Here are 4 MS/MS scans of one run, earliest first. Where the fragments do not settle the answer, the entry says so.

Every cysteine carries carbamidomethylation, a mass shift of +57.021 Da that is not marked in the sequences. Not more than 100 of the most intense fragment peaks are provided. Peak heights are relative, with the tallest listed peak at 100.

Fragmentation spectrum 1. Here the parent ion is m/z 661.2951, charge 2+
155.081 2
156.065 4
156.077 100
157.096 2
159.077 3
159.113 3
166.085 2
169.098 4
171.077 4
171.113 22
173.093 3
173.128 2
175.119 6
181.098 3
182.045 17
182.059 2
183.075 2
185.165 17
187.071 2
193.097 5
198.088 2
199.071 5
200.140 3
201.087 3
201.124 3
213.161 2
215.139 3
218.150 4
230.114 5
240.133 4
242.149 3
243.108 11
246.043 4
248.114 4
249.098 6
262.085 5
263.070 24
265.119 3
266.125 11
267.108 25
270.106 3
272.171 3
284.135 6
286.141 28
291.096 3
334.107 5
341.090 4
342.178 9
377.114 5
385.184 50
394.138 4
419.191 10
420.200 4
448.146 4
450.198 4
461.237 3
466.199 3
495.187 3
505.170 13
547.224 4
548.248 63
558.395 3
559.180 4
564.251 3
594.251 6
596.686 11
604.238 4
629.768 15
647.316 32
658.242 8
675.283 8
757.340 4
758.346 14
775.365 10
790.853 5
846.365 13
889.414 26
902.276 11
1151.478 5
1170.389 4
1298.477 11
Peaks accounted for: 156.077 [y1], 284.135 [y2], 385.184 [y3], 548.248 [y4], 647.316 [y5], 775.365 [y6], 889.414 [y7], 1151.478 [y9], 171.113 [b2], 286.141 [b3], 547.224 [b5], 675.283 [b6], 266.125 [y2-H2O], 267.108 [y2-NH3], 758.346 [y6-NH3], 658.242 [b6-NH3], 159.077 [int AD-CO], 187.071 [int AD], 230.114 [int TQ], 243.108 [int NQ], 262.085 [int M[Oxidation]N], 263.070 [int DM[Oxidation]], 265.119 [int YT], 334.107 [int ADM[Oxidation]], 342.178 [int NQV], 377.114 [int DM[Oxidation]N], 505.170 [int DM[Oxidation]NQ]
Suggested sequence: VADM[Oxidation]NQVYTQH
Certainty: 99%
Modifications: oxidation on M4 | Molecular formula: C55H84N16O20S | Bond coverage: 9 of 10 | Order not shown by the fragments: V1-A2

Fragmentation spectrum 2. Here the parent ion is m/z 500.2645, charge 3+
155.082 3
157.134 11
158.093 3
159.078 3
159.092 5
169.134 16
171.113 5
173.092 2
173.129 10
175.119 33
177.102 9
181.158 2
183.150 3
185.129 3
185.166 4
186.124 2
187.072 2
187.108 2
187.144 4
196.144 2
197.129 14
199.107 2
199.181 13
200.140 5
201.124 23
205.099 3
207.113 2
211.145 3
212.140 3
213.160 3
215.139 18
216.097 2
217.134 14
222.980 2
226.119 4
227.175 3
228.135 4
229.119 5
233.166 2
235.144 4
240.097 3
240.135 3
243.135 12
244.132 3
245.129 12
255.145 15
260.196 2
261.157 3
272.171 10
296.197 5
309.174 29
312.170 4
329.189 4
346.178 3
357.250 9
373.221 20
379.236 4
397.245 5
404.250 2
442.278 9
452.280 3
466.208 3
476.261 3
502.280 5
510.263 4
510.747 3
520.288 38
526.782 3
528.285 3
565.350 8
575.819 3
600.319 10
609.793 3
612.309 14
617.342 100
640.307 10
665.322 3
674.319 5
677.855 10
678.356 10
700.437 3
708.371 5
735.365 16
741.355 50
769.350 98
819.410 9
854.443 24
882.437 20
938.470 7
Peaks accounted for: 175.119 [y1], 272.171 [y2], 373.221 [y3], 520.288 [y4], 617.342 [y5], 309.174 [y5++], 575.819 [y10++], 677.855 [y12++], 769.350 [b8], 882.437 [b9], 158.093 [y1-NH3], 255.145 [y2-NH3], 502.280 [y4-H2O], 600.319 [b7-H2O], 741.355 [a8], 854.443 [a9], 171.113 [int VA], 177.102 [int GF-CO], 183.150 [int IP-CO], 199.107 [int TP], 205.099 [int GF], 211.145 [int IP], 217.134 [int PF-CO], 245.129 [int PF], 346.178 [int PFT], 678.356 [y12++ iso1]
Suggested sequence: GSGFVAVEIPFTPR, carrying a sodium ion in place of a proton (+21.982 Da) at an undetermined site
Certainty: 90%

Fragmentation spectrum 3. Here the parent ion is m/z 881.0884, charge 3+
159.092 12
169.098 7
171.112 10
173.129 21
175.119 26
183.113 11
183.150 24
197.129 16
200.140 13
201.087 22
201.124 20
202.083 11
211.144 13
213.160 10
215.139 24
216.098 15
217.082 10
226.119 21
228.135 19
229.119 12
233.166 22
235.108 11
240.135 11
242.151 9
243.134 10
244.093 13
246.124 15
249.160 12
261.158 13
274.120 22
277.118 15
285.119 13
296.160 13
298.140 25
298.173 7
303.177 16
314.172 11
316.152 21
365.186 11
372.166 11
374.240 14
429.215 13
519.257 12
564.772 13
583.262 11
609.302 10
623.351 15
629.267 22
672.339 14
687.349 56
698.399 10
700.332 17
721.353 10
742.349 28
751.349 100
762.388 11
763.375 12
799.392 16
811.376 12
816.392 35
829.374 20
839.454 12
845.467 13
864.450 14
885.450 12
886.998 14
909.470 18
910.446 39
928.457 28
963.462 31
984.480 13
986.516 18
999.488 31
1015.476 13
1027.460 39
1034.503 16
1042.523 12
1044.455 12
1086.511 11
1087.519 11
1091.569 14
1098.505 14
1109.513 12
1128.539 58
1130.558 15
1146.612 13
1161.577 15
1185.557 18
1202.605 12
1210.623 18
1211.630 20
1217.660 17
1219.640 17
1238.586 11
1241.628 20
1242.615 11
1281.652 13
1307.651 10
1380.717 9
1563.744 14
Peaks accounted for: 365.186 [y3], 583.262 [y5], 751.349 [y7], 1027.460 [y9], 1098.505 [y10], 372.166 [b3], 629.267 [b5], 742.349 [b6], 829.374 [b7], 928.457 [b8], 999.488 [b9], 1128.539 [b10], 564.772 [b10++], 1241.628 [b11], 200.140 [y2-H2O], 201.124 [y2-NH3], 519.257 [y5-CH4SO], 687.349 [y7-CH4SO], 816.392 [y8-CH4SO], 963.462 [y9-CH4SO], 1034.503 [y10-CH4SO], 811.376 [b7-H2O], 910.446 [b8-H2O], 763.375 [b14-H2O++], 799.392 [b15-NH3++], 296.160 [int AEI-H2O], 298.140 [int EPA], 314.172 [int AEI]
Suggested sequence: AFH[Oxidation]EQLSVAEITNSAFEPASMM[Oxidation]AK
Certainty: 60%

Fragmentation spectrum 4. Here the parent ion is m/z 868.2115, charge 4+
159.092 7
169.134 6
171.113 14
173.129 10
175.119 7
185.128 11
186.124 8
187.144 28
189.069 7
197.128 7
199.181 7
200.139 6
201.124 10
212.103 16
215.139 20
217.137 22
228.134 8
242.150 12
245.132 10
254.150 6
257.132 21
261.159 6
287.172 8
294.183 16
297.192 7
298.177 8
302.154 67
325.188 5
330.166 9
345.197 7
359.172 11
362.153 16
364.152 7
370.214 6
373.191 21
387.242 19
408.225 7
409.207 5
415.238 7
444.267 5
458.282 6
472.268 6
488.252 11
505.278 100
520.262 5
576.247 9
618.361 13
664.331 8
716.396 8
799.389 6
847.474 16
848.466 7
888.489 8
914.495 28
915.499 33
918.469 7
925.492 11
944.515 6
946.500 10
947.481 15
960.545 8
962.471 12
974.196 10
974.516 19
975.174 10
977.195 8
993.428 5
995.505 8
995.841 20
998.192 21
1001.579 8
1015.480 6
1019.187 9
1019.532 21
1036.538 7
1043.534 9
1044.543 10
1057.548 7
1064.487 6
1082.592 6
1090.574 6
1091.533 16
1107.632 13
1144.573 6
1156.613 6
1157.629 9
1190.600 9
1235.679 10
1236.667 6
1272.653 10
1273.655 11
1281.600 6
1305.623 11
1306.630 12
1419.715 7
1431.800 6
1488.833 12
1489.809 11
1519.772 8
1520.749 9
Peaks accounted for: 294.183 [y2], 408.225 [y3], 505.278 [y4], 618.361 [y5], 847.474 [y7], 960.545 [y8], 1107.632 [y9], 1235.679 [y10], 1431.800 [y12], 716.396 [y12++], 1488.833 [y13], 1082.592 [y19++], 185.128 [b2], 488.252 [y4-NH3], 415.238 [y7-H2O++], 472.268 [y8-NH3++], 1090.574 [y9-NH3], 1156.613 [parent+++], 254.150 [int GPV], 287.172 [int TGK], 325.188 [int PVQ], 359.172 [int PNF]
Suggested sequence: LAMIAFGGMM[Oxidation]QHYLLTGKGPVQFITQIPNFK at M+2
Certainty: 25%
Close rivals: LAMIAFGGM[Oxidation]MQHYLLTGKGPVQFITQIPNFK at M+2, probability 20%; LAM[Oxidation]IAFGGMMQHYLLTGKGPVQFITQIPNFK at M+2, probability 20%; LAM[Oxidation]IAFGGMMQHYLLTGKGPVQ[Deamidated]FITQIPNFK at M+1, probability 15%

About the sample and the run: The protease used was trypsin. Instrument for these spectra: Q Exactive.